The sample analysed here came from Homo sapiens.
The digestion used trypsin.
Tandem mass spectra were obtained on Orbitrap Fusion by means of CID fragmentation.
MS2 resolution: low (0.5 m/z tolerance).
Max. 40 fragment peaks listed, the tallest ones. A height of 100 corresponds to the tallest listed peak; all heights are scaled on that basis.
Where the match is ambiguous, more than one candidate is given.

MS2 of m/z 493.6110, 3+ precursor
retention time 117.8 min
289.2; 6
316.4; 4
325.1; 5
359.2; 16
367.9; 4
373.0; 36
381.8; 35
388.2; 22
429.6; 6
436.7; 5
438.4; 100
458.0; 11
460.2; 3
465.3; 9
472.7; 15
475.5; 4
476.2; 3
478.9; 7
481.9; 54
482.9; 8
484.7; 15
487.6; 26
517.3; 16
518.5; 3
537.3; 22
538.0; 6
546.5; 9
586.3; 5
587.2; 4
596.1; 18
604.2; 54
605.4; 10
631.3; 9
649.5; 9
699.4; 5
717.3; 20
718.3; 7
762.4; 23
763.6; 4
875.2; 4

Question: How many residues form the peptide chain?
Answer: 11 amino acid residues.

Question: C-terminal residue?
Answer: Residue: arginine (R).

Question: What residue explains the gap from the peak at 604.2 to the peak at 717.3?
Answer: The distance between the peaks is 113.1, which fits the residue mass of leucine or isoleucine (L/I), 113.1.

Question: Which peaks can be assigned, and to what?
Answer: y(2) 289.2 | y(6)++ 359.2 | b(5)-H2O++ 373.0 | b(5)++ 381.8 | y(3) 388.2 | b(6)++ 438.4 | b(7)-H2O++ 472.7 | b(7)++ 481.9 | parent-H2O+++ 487.6 | y(4) 517.3 | y(4) M+1 518.5 | b(8)-H2O++ 537.3 | b(8)++ 546.5 | y(5)-H2O 586.3 | b(9)++ 596.1 | y(5) 604.2 | b(4)-H2O 631.3 | y(6)-H2O 699.4 | y(6) 717.3 | y(6) M+1 718.3 | b(5) 762.4 | b(5) M+1 763.6

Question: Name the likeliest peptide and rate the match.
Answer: (tmt)-GFQSLLSEVNR
Match probability: 99%